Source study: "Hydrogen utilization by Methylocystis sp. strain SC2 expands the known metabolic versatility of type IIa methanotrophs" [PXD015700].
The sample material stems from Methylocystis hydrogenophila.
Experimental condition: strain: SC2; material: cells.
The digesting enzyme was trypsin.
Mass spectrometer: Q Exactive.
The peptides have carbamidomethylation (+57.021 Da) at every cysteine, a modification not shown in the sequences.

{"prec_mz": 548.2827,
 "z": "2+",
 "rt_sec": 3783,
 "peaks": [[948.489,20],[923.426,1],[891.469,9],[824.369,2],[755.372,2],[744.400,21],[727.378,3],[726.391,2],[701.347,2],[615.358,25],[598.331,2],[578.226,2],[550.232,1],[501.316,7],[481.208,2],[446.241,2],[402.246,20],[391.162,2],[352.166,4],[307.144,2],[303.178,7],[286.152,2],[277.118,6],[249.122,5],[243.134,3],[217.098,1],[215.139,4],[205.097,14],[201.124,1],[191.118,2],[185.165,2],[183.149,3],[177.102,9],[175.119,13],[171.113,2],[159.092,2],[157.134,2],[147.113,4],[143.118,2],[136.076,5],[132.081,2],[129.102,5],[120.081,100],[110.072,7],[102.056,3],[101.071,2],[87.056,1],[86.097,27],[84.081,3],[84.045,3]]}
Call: FGFENVVQR
Assignment confidence: firm, 99%
Runners-up: none
Calculated monoisotopic mass: 1094.5509 Da; Mass error: -0.0 ppm; Backbone bonds with an ion: 8 of 8
Matched peaks:
* 84.045 = imm E-H2O
* 87.056 = imm N
* 101.071 = imm Q
* 102.056 = imm E
* 120.081 = imm F
* 175.119 = y1
* 177.102 = a2
* 205.097 = b2
* 249.122 = int FE-CO
* 277.118 = int FE
* 286.152 = y2-NH3
* 303.178 = y2
* 352.166 = b3
* 391.162 = int FEN
* 402.246 = y3
* 446.241 = y7++
* 481.208 = b4
* 501.316 = y4
* 578.226 = b5-NH3
* 598.331 = y5-NH3
* 615.358 = y5
* 726.391 = y6-H2O
* 727.378 = y6-NH3
* 744.400 = y6
* 891.469 = y7
* 948.489 = y8